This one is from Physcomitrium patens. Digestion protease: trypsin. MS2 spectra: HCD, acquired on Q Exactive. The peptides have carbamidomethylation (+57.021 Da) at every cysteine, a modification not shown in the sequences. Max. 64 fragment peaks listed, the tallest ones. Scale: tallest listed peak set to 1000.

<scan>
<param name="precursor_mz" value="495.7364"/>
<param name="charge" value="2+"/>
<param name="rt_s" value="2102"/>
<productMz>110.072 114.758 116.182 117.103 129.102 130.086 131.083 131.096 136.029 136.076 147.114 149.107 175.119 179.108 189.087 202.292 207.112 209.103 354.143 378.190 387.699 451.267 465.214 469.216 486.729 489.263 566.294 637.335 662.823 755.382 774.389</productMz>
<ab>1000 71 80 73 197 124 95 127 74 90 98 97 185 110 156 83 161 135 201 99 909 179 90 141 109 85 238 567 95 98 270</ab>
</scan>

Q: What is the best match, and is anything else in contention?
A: SEHADYLR
Match probability: 99%

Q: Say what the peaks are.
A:
- imm(H), 110.072
- imm(Y), 136.076
- y1, 175.119
- a2, 189.087
- int. HA, 209.103
- b3, 354.143
- y6^2, 387.699
- y3, 451.267
- prec-H2O^2, 486.729
- y4, 566.294
- y5, 637.335
- y6, 774.389

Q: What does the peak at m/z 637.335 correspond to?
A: Identity of m/z 637.335: y5 - the last 5 residues (ADYLR), charge 1+.